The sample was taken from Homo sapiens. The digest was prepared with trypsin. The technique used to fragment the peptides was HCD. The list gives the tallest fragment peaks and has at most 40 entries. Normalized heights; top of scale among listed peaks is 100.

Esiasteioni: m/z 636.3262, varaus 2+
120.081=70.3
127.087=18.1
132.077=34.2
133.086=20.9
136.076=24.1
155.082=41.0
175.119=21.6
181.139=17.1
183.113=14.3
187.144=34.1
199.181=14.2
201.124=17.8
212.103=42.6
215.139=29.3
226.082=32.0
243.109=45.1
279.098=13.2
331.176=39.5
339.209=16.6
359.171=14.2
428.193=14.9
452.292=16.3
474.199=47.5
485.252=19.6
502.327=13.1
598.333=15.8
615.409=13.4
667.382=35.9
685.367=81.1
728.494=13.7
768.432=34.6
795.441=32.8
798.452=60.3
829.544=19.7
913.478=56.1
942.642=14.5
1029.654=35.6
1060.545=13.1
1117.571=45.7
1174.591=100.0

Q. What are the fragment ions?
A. 175.119: y1+ | 485.252: y3+ | 598.333: y4+ | 685.367: y5+ | 798.452: y6+ | 913.478: y7+ | 1060.545: y8+ | 1117.571: y9+ | 1174.591: y10+ | 155.082: b2+ | 212.103: b3+ | 359.171: b4+ | 474.199: b5+ | 127.087: a2+ | 331.176: a4+ | 183.113: int IS-H2O | 201.124: int IS | 120.081: imm(F) | 136.076: imm(Y)

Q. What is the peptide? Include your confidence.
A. PGGFDISLFYR
How sure: confident
Not ruled out: none close

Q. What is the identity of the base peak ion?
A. m/z 1174.591 is labelled y10+, which refers to the last 10 residues (GGFDISLFYR), charge 1+.

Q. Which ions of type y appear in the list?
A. y1, y3, y4, y5, y6, y7, y8, y9 and y10.

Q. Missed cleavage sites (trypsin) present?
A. None were missed.